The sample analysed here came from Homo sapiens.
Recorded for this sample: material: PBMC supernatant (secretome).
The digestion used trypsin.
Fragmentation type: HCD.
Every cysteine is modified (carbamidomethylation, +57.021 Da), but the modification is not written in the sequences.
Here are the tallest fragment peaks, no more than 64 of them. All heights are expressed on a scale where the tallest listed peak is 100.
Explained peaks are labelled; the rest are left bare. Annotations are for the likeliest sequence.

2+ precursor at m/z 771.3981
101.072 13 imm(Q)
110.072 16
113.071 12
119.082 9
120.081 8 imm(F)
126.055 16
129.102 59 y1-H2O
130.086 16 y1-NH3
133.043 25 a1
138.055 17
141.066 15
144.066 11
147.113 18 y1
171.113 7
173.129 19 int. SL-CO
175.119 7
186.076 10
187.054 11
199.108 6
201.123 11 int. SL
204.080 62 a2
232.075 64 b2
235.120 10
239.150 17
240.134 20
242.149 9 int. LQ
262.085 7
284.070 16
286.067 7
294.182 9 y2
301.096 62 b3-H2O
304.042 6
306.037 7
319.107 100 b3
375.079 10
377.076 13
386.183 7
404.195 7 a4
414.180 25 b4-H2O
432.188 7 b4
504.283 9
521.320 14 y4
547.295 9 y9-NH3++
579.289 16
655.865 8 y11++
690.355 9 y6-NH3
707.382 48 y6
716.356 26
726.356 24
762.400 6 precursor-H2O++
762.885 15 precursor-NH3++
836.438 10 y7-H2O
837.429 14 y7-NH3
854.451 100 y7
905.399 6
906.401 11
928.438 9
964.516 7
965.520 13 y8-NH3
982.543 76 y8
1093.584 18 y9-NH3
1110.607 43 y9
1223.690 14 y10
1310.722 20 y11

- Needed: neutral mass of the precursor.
  1540.782 Da; that is (m/z − 1.00728) times 2.

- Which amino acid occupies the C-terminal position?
  Lysine (K)

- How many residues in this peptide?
  13 residues in total.

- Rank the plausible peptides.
  CASLQKFGERAFK - firm, 99%

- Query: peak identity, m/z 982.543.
  The ion at m/z 982.543 is y8, corresponding to the last 8 residues (KFGERAFK), charge 1+.

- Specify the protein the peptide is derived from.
  Albumin (ALB, P02768), residues 224 to 236.

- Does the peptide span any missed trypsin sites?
  Yes, 2: after K6 and R10.

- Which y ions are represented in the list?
  y1, y2, y4, y6, y7, y8, y9, y10 and y11.